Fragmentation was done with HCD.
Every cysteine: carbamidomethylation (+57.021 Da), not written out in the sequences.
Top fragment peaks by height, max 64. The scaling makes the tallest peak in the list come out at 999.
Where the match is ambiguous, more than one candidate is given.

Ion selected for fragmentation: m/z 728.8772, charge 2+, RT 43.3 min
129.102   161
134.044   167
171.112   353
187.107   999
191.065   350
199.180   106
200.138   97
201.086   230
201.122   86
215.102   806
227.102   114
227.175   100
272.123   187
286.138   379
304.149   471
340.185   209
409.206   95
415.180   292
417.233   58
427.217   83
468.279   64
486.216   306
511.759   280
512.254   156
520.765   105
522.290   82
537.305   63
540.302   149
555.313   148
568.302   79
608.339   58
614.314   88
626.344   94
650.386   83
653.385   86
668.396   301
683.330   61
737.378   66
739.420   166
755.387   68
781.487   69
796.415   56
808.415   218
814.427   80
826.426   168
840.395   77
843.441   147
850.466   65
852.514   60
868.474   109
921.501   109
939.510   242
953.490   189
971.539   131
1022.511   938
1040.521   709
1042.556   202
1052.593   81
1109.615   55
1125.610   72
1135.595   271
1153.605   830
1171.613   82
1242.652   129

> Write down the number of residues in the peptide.
The peptide has 14 residues.

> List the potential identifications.
DVAEAKPELSLLGD (very high)

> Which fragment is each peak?
134.044,y1
171.112,int(VA)
187.107,a2
191.065,y2
199.180,int(LL-CO)
200.138,int(AK)
201.086,int(AE)
201.122,int(LS)
215.102,b2
227.102,int(PE)
227.175,int(LL)
272.123,int(AEA)
286.138,b3
304.149,y3
340.185,int(PEL)
415.180,b4
417.233,y4
427.217,int(PELS)
468.279,int(KPEL)
486.216,b5
511.759,b10-H2O++
512.254,b10-NH3++
520.765,b10++
540.302,int(PELSL)
568.302,b11-H2O++
614.314,b6
653.385,int(PELSLL)
843.441,y8
953.490,b9
971.539,y9
1022.511,b10-H2O
1040.521,b10
1125.610,a11
1135.595,b11-H2O
1153.605,b11
1171.613,y11
1242.652,y12